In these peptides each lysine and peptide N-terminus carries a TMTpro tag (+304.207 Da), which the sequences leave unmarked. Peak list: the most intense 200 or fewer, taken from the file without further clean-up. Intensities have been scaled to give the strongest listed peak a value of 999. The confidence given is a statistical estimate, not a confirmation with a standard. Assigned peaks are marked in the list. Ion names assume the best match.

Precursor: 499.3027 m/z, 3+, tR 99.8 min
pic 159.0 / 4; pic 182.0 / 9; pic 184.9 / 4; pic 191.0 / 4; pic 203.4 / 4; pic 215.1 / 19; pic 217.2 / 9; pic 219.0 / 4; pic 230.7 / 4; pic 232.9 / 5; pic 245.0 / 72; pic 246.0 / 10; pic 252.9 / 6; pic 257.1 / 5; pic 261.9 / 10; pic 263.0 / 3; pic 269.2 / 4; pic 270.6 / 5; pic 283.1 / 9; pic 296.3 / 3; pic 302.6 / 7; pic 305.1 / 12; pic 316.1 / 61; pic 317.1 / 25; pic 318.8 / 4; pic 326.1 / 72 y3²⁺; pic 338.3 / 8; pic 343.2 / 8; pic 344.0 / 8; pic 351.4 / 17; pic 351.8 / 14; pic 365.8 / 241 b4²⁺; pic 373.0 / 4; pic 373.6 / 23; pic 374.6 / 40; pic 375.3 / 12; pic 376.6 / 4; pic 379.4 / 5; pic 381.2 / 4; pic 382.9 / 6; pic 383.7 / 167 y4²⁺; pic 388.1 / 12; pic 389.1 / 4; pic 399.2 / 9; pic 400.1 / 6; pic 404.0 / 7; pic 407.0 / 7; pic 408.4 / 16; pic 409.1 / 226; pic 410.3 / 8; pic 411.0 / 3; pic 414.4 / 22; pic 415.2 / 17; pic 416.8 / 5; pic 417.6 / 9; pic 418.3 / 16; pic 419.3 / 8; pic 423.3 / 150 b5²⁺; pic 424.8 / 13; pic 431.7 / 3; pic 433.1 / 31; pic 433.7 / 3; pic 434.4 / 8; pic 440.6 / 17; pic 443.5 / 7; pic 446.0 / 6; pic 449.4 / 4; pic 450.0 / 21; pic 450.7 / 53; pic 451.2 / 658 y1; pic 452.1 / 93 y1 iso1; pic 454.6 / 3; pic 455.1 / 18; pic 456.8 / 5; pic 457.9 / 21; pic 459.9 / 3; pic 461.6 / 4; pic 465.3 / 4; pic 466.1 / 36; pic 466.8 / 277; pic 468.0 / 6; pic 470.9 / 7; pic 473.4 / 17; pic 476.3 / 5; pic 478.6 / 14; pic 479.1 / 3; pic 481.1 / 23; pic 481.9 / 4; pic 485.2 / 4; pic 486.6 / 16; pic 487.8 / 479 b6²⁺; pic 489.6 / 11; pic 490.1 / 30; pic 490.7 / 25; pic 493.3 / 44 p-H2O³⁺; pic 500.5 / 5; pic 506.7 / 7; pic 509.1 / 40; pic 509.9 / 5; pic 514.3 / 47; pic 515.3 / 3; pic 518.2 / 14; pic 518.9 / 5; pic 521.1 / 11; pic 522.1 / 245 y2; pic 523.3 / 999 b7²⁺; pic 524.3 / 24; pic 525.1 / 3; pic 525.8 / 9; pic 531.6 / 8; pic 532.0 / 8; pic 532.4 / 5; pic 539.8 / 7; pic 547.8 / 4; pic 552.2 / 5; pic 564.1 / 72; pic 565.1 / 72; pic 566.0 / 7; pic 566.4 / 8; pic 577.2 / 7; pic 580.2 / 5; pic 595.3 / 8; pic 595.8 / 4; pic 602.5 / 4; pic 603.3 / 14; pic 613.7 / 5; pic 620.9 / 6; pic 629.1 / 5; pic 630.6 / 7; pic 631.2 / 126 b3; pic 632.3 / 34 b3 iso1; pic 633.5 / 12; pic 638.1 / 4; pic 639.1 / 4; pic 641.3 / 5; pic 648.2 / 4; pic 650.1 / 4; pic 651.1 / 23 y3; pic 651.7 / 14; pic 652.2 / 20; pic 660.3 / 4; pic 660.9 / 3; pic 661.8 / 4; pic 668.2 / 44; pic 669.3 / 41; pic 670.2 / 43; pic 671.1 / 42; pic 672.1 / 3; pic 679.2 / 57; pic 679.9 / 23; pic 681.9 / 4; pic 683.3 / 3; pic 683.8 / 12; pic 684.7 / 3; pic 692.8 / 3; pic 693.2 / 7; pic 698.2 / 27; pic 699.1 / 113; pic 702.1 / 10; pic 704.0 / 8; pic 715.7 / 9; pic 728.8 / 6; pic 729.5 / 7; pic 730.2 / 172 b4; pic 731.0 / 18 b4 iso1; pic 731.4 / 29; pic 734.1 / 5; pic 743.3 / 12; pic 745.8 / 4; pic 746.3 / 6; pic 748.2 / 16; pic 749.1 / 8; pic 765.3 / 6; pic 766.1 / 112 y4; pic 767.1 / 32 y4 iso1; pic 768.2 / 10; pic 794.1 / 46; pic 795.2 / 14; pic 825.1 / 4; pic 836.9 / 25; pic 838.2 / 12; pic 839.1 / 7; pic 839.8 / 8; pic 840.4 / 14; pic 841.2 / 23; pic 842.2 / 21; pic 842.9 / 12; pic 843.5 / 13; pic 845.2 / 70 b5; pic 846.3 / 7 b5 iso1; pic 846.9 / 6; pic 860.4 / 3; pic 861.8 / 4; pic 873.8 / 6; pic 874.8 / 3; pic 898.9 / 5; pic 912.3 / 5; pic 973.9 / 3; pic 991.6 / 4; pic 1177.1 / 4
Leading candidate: VNIVDEAK
Reliability: 0.99
Alternatives: none close
Modified residues: only the fixed ones; Formula: C54[13C]14H116N12[15N]4O20; Calculated mass: 1494.8903 Da; Precursor error: -2.7 ppm; Explained intensity: 57%; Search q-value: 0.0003; Order not shown by the fragments: V1-I3

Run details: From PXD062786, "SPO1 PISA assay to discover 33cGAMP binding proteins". The sample comes from Bacillus phage SPO1. Sample conditions: material: phage-infected cell lysate; extract: soluble protein after heat treatment (PISA); multiplexed conditions: buffer control, 3′3′-cGAMP 200 µM, 3′3′-cGG 200 µM; heat gradient 48–58 °C. Peptides were generated by digestion with trypsin. The measurements used Orbitrap Eclipse as the mass spectrometer and CID for fragmentation. Fragment masses are of low resolution, good to about 0.5 m/z.